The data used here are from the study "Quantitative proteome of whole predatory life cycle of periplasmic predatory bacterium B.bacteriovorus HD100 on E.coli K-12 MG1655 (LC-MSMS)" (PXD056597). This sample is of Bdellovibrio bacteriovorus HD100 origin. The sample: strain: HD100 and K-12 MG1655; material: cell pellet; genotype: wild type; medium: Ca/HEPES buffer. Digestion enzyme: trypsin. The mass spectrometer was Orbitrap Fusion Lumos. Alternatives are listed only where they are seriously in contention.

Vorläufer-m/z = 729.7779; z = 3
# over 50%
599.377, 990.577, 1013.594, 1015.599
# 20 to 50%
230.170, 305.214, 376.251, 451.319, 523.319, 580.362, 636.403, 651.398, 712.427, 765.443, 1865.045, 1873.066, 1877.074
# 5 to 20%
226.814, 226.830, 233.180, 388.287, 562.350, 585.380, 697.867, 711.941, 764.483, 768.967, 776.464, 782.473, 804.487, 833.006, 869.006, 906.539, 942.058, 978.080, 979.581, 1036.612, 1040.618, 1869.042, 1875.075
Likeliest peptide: [TMTpro]-AFIEK[TMTpro]PELAEK[TMTpro]
Confidence: 99%
Modifications: a TMTpro tag on the N-terminus, a TMTpro tag on K5 and a TMTpro tag on K11
Chemical formula: C83[13C]21H170N16[15N]6O27
Monoisotopic mass: 2186.3132 Da
Share of listed intensity explained: 53%
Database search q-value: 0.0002
Organism: Bdellovibrio bacteriovorus
Neutral mass: 2186.312 Da
Fragment matches: {"intact tag": 305.214, "b1": 376.251, "y1": 451.319, "b2": 523.319, "y2-H2O": 562.350, "y2": 580.362, "b5 2+": 599.377, "b3": 636.403, "y3": 651.398, "y7 2+": 711.941, "b7 2+": 712.427, "y4": 764.483, "b4": 765.443, "b8 2+": 768.967, "y8 2+": 776.464, "b9 2+": 804.487, "y9 2+": 833.006, "b10 2+": 869.006, "y10 2+": 906.539, "y6": 990.577}